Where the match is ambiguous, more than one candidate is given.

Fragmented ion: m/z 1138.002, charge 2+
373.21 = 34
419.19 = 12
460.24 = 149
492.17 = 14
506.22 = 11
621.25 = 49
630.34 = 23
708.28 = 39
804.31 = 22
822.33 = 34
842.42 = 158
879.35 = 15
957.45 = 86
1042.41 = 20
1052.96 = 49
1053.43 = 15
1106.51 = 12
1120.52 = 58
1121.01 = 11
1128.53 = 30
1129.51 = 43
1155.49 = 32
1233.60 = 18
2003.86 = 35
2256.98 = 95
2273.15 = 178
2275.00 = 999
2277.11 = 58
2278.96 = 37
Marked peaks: 373.21: y3 +PEK, 460.24: y4 +S, 630.34: y6 +GI, 842.42: y8 +PD, 957.45: y9 +D, 1120.52: y10 +Y, 1233.60: y11 +I, 2003.86: y18, 1052.96: y19++ +T, 419.19: b4, 506.22: b5 +S, 621.25: b6 +D, 708.28: b7 +S, 822.33: b8 +N, 879.35: b9 +G, 1042.41: b10 +Y, 1155.49: b11 +I, 804.31: b8-H2O, 1129.51: prec-NH3++, 2275.00: prec
Ranking:
1) AVTM[+15.9949]SDSNGYIYDPDGISPEK: confident, 99%
PTMs: oxidation on M4 | Backbone bonds with an ion: 15 of 20 | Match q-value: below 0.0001 | Source protein: Glutamate dehydrogenase (Amuc_2051, B2UP90) | Precursor neutral mass: 2273.989 Da

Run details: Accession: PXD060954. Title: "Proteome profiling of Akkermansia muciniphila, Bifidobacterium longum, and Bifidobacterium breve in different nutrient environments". Organism: Akkermansia muciniphila ATCC BAA-835. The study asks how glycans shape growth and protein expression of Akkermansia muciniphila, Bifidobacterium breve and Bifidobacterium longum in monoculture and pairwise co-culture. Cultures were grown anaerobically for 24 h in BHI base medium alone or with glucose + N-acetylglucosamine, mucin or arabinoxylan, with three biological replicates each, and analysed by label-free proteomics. Experimental condition: strain: ATCC BAA-835; treatment: monoculture; medium: BHI base medium; material: cell pellet; time: 24 h. Digestion enzyme: trypsin. The mass spectrometer was timsTOF Pro.